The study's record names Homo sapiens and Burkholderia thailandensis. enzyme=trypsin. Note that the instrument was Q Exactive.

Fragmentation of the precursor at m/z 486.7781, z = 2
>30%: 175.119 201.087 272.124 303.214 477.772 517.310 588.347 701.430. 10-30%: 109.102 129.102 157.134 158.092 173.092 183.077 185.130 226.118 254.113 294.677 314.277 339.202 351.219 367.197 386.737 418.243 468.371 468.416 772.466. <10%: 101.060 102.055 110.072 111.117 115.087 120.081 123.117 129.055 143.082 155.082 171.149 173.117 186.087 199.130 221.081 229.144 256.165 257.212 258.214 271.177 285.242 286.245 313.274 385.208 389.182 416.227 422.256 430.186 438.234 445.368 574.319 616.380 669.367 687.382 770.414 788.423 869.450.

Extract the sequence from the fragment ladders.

Precursor m/z 486.7781 at 2+ works out to 971.542 Da neutral mass.

y series, read from the C-terminus, starting from water plus a proton (19.018):
y1 175.119: +156.101 = R
y2 303.214: +128.095 = K
y3 418.243: +115.029 = D
y4 517.310: +99.067 = V
y5 588.347: +71.037 = A
y6 701.430: +113.083 = L/I
y7 772.466: +71.036 = A
MH+ exceeds the last y ion by 200.08, corresponding to a gap that fits A + E (order open)

b series, N-terminal residue first, counted from a proton (1.007):
b2 201.087: +200.080 = a gap that fits A + E (order open)
b3 272.124: +71.037 = A
b4 385.208: +113.084 = L/I

The steps fix <gap 200.080>ALAVDKR, where a mass stands for residues that they leave open. Mass does not tell L from I, so L stands for either.

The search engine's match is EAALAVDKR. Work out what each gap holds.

200.080 Da is EA, whose residues add up to 200.080.
Total: 971.540 Da calculated, 971.542 Da from the precursor.

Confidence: firm
Peak assignments:
175.119	y1
303.214	y2
418.243	y3
517.310	y4
588.347	y5
294.677	y5++
701.430	y6
351.219	y6++
772.466	y7
386.737	y7++
422.256	y8++
201.087	b2
272.124	b3
385.208	b4
158.092	y1-NH3
183.077	b2-H2O
254.113	b3-H2O
367.197	b4-H2O
438.234	b5-H2O
102.055	a1
173.092	a2
477.772	precursor-H2O++
115.087	AA-CO internal
143.082	AA internal
157.134	AL-CO internal
185.130	AL internal
256.165	AAL internal